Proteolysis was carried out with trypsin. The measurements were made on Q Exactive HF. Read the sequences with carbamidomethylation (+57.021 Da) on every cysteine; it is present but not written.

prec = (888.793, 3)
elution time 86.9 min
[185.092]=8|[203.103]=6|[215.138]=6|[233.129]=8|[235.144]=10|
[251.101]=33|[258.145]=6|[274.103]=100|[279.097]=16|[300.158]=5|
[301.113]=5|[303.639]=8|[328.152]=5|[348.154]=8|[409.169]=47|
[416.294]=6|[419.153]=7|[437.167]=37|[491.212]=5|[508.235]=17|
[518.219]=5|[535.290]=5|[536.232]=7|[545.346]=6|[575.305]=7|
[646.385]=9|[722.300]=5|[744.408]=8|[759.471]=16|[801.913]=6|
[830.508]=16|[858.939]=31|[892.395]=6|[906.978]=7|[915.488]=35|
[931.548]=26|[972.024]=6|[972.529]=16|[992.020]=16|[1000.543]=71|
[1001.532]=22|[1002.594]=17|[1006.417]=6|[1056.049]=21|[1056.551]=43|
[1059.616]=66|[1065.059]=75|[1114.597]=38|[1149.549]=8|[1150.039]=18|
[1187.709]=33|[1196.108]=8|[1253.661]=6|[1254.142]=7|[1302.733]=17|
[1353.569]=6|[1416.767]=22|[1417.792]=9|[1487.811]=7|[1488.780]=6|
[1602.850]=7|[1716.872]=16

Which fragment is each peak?
ion	m/z
b3	274.103
y20^2+	1065.059
y19^2+	1000.543
y10	1059.616
a4	409.169
y20-17^2+	1056.551
y21^2+	1114.597
b4	437.167
y17^2+	915.488
internal DY-28	251.101
y11	1187.709
y16^2+	858.939
y8	931.548
y13	1416.767
y20-18^2+	1056.049
y12	1302.733
a5	508.235
y9	1002.594
y16	1716.872
y6	759.471
y19-17^2+	992.020
internal DY	279.097
y7	830.508
y5	646.385
y22^2+	1196.108
y14^2+	744.408
y17-17^2+	906.978
y15	1602.850
y14	1487.811
b4-18	419.153
b5	536.232
y3	416.294
y23^2+	1253.661
internal LT	215.138
y18^2+	972.024
y15^2+	801.913
y4	545.346
b5-18	518.219
b7	722.300
internal NDA	301.113

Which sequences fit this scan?
SADYVEGLINDANDKGATALTEIKR
Posterior probability: 0.90
Close rivals: none found

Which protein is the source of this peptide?
NADP-dependent glyceraldehyde-3-phosphate dehydrogenase (IGS65_004625, A0AAX1K4Y0), residues 330 to 354.

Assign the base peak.
m/z: 274.103 | Ion: b3 | Description: the first 3 residues (SAD), charge 1+

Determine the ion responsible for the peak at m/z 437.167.
What appears at m/z 437.167 is b4, namely the first 4 residues (SADY), charge 1+.

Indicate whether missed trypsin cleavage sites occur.
No cut occurred after K15 and K24, so the count is 2.